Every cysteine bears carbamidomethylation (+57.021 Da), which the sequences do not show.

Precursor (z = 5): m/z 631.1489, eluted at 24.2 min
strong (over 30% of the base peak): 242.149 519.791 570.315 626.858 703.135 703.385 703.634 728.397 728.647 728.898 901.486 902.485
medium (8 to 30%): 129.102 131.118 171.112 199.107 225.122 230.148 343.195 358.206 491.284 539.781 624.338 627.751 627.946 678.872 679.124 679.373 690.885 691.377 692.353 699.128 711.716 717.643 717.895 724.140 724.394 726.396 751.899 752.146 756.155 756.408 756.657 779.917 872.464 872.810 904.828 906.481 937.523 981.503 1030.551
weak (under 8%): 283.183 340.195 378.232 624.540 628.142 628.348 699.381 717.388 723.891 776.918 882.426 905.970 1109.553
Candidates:
- IQTPPPKKEPPKEETAQLTGPEAGRKPAR (confidence 0.99)
Error: -2.2 ppm
Share of listed intensity explained: 31%
Protein: Protein PRRC2A (PRRC2A, P48634)
Organism: Homo sapiens
Observed mass: 3150.708 Da
Explained peaks: 378.23 y(7)^2 | 491.28 y(9)^2 +PE | 519.79 y(10)^2 +G | 570.32 y(11)^2 +T | 626.86 y(12)^2 +L | 690.89 y(13)^2 +Q | 726.40 y(14)^2 +A | 776.92 y(15)^2 +T | 905.97 y(17)^2 +EE | 679.37 y(19)^3 +PK | 711.72 y(20)^3 +P | 872.46 y(24)^3 | 904.83 y(25)^3 +P | 242.15 b(2) +IQ | 343.20 b(3) +T | 724.39 b(20)^3 | 717.90 y(14)-17^2 | 225.12 b(2)-17 | 627.75 parent-17^5 | 627.95 parent-17^5+i | 628.14 parent-17^5+2i | 628.35 parent-17^5+3i

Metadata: Taxonomy: Homo sapiens. Recorded for this sample: extract: whole proteome; method: triplex SILAC (light/medium/heavy), basic reversed-phase fractionation, Q Exactive; silac mix: light lenalidomide 1 uM, medium lenalidomide 10 uM, heavy DMSO; fraction: 18. Digested with trypsin. The fragmentation method was HCD.